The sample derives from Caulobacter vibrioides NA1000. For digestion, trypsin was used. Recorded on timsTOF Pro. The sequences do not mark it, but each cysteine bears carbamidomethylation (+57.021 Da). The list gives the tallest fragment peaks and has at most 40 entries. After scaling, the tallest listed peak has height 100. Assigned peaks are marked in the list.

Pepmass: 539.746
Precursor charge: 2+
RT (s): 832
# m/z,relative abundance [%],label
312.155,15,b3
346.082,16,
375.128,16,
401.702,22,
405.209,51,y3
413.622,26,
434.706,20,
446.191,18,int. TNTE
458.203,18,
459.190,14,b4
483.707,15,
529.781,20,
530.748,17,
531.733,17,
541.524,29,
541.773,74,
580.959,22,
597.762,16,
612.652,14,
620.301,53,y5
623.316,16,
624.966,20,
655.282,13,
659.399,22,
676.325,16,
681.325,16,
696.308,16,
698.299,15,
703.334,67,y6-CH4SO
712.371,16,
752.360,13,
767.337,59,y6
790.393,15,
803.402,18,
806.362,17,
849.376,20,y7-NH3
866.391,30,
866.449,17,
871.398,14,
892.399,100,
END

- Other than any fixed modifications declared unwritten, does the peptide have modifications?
  Affirmative: oxidation on M4.

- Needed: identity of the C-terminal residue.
  It is arginine (R).

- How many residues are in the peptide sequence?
  9 residues.

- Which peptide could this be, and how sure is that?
  DPVM[Oxidation]TNTER (prob. 0.99)

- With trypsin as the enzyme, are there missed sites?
  Missed sites: 0.

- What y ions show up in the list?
  y3, y5 and y6.